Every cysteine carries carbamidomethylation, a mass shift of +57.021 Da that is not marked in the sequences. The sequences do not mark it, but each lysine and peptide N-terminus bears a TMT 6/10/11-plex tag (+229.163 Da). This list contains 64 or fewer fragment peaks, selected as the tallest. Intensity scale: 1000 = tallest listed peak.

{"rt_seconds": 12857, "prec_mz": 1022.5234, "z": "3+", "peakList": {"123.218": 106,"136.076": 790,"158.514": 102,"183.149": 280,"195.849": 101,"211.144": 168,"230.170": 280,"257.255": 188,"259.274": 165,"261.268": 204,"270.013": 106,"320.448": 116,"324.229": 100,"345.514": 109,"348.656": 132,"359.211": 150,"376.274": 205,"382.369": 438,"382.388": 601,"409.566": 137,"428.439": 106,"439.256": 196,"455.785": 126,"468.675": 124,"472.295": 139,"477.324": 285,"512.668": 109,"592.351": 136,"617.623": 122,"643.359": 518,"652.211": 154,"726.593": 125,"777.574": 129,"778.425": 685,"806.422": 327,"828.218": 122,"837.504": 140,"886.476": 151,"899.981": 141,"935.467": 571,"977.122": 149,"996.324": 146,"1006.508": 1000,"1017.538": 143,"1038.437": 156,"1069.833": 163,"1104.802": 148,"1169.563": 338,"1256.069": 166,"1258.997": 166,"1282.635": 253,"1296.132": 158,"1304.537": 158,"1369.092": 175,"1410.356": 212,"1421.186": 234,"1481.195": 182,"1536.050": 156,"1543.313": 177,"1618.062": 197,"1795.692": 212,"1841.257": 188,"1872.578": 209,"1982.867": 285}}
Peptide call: EINGYEAYLYEPLLDQFWDTK
Estimated probability: 0.99
Theoretical neutral mass: 3064.5476 Da
Matched intensity: 42%
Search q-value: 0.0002
From protein: Uncharacterized protein (MGAL_10B083541, A0A8B6H0J3)
Protein positions: 452-472
Observed mass: 3064.548 Da
Order not fixed by the main ion series: N3-G4, Y10-F17
Marked peaks: 1006.51 = b7, 136.08 = imm. Y, 778.43 = y4, 935.47 = b6, 643.36 = b4, 1169.56 = b8, 806.42 = b5, 477.32 = y2, 230.17 = cleaved tag, 1282.64 = b9, 376.27 = y1, 439.26 = int PLLD, 359.21 = b1, 472.30 = b2, 592.35 = y3, 324.23 = int PLL

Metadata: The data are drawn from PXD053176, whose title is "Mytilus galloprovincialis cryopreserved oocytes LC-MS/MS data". Origin (species): Mytilus galloprovincialis. Recorded for this sample: material: oocytes; multiplexed conditions: seawater control, DMSO 1.5 M, ethylene glycol 1.5 M, each cryoprotectant with flash freezing or monitored slow freezing; fraction: 5. Proteins were subjected to digestion with trypsin. The experiment used LTQ Orbitrap Elite as its mass spectrometer.